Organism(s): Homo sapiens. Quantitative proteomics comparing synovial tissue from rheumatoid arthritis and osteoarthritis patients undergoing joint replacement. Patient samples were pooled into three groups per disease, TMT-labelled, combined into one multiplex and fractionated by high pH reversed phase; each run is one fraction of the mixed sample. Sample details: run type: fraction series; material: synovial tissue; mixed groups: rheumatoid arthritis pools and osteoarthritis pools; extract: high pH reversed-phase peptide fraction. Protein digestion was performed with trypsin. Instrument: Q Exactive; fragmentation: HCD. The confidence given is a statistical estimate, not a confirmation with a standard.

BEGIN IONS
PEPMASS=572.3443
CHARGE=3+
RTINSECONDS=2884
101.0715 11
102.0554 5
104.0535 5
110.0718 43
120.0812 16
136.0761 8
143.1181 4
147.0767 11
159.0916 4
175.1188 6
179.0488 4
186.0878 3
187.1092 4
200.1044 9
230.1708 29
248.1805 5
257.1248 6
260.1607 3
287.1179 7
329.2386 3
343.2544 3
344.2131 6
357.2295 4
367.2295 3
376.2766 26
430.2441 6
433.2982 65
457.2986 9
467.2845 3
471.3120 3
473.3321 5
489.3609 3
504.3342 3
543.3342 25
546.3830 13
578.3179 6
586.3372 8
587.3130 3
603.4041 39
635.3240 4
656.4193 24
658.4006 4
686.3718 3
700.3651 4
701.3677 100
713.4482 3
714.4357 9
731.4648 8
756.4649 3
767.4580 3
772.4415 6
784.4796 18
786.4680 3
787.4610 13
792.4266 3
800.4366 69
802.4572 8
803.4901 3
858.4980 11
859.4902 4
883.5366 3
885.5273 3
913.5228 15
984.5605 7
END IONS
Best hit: [TMT6plex]-NIEDVIAQGIGK[TMT6plex]
Certainty: 99%
Molecular formula: C70[13C]8H133N17[15N]2O23
Calculated monoisotopic mass: 1714.0031 Da
Share of listed intensity explained: 59%
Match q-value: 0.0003
Protein's organism: Homo sapiens
Order not shown by the fragments: none
Annotated peaks:
- imm Q, 101.0715
- imm E, 102.0554
- int(QG), 186.0878
- int(AQ), 200.1044
- tag ion, 230.1708
- int(AQG), 257.1248
- b1, 344.2131
- y1, 376.2766
- y2, 433.2982
- b2, 457.2986
- y3, 546.3830
- b3, 586.3372
- y4, 603.4041
- b4, 701.3677
- y5-NH3, 714.4357
- y5, 731.4648
- a5, 772.4415
- b5, 800.4366
- a6, 885.5273
- b6, 913.5228
- b7, 984.5605